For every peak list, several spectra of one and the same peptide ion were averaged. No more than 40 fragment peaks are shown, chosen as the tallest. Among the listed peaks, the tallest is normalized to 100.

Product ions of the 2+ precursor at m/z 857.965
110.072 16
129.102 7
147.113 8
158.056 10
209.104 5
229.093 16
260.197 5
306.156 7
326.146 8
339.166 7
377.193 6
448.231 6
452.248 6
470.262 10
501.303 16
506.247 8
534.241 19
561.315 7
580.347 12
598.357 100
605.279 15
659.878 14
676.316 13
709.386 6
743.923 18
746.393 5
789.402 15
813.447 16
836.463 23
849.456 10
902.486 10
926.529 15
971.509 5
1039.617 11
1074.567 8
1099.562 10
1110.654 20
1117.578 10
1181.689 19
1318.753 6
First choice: [Carbamyl]-GGAPAHAALLSQPPGSLK
Probability: 0.99
PTMs: carbamylation on the N-terminus | Matched intensity: 91% | Bonds covered: 13 of 17 | Protein's organism: Escherichia coli
Marked peaks: 110.07 is Imm-H; 129.10 is y1-H2O; 147.11 is y1; 158.06 is b2; 209.10 is int AH; 229.09 is b3; 260.20 is y2; 306.16 is int PAH; 326.15 is b4; 339.17 is int PPGS; 377.19 is int APAH; 448.23 is int PAHAA; 452.25 is int PPGSL; 501.30 is y5; 506.25 is a6; 534.24 is b6; 561.32 is int PAHAAL; 580.35 is y6-H2O; 598.36 is y6; 605.28 is b7; 659.88 is y13++; 676.32 is b8; 709.39 is y7-NH3; 743.92 is y15++; 789.40 is b9; 813.45 is y8; 849.46 is prec-NH3++; 902.49 is b10; 926.53 is y9; 971.51 is b11-H2O; 1039.62 is y10; 1099.56 is b12-H2O; 1110.65 is y11; 1117.58 is b12; 1181.69 is y12; 1318.75 is y13

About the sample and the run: The sample material stems from Escherichia coli. Peptide fragmentation: HCD.